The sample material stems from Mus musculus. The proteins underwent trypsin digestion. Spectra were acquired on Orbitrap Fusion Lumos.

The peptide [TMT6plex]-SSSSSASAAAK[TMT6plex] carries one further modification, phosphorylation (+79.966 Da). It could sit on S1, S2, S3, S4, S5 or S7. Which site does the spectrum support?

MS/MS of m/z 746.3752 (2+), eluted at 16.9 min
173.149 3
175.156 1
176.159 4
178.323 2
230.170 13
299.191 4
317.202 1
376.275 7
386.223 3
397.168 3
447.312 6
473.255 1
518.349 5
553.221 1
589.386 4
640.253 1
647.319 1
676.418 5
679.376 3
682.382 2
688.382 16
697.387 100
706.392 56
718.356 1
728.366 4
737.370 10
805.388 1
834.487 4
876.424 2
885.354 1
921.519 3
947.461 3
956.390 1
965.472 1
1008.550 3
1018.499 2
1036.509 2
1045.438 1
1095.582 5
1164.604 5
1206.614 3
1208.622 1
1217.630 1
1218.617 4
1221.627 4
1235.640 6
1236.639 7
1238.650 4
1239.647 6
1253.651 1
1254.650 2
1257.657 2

The evidence from b_1 at 397.168 and y_10 at 1095.582 fits S1 and not S2. Compatible with b_1 at 397.168, y_9 at 1008.550 and y_10 at 1095.582: S1. Not compatible: S3. Compatible with y_8 at 921.519, y_9 at 1008.550 and y_10 at 1095.582: S1. Not compatible: S4. Site = S1; peptide = [TMT6plex]-S[Phospho]SSSSASAAAK[TMT6plex].

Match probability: 0.98
Fragment annotation: tag ion at 230.170, y_1 at 376.275, b_2-H3PO4 at 386.223, b_1 at 397.168, y_2 at 447.312, b_3-H3PO4 at 473.255, y_3 at 518.349, b_3-H2O at 553.221, y_4 at 589.386, b_4-H2O at 640.253, b_5-H3PO4 at 647.319, y_5 at 676.418, prec-H3PO4++ at 697.387, b_6-H3PO4 at 718.356, prec-H2O++ at 737.370, b_7-H3PO4 at 805.388, y_7 at 834.487, b_8-H3PO4 at 876.424, b_7-H2O at 885.354, y_8 at 921.519, b_9-H3PO4 at 947.461, b_8-H2O at 956.390, y_9 at 1008.550, b_10-H3PO4 at 1018.499, b_9 at 1045.438, y_10 at 1095.582